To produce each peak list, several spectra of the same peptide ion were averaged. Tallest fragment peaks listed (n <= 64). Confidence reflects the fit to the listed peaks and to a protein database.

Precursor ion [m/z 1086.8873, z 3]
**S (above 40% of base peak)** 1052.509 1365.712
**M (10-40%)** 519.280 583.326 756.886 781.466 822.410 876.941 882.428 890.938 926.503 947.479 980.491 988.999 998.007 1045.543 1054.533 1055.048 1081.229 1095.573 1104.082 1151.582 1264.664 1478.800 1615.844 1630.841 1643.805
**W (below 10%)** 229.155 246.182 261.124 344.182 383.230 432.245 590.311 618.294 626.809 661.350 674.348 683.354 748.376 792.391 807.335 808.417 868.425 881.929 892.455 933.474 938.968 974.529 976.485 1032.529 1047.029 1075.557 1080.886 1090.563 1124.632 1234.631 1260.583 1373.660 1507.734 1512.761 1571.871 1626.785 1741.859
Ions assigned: 1052.509: y10, 1365.712: b12, 1104.082: b19^2+, 1151.582: b10, 1054.533: b18^2+, 890.938: b15^2+, 988.999: b17-18^2+, 947.479: b16^2+, 1045.543: b18-18^2+, 1081.229: precursor-17^3+, 1055.048: b18^2+ 13C, 1643.805: b14, 1478.800: y14, 1264.664: y12, 756.886: b13^2+, 998.007: b17^2+, 1095.573: b19-17^2+, 1615.844: y15, 822.410: b14^2+, 519.280: y5, 882.428: b15-17^2+, 590.311: y6, 246.182: y2, 1512.761: b13, 868.425: b8-17, 1080.886: precursor-18^3+, 683.354: b12^2+, 661.350: y7, 808.417: y15^2+, 938.968: b16-17^2+, 618.294: b11-17^2+, 674.348: b12-18^2+, 432.245: y4, 748.376: b13-17^2+, 881.929: b15-18^2+, 792.391: y8, 261.124: int. PY, 626.809: b11^2+, 229.155: y2-17, 1626.785: b14-17
Ranking:
- QMAVEIGREHTLFMHLTLVPYMAASGEVK: almost certain
Bonds covered: 16 of 28
Residues whose order the peaks leave open: Q1-H10, P20-Y21, G26-E27, V28-K29

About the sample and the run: Species sampled: Escherichia coli. Fragmented using HCD.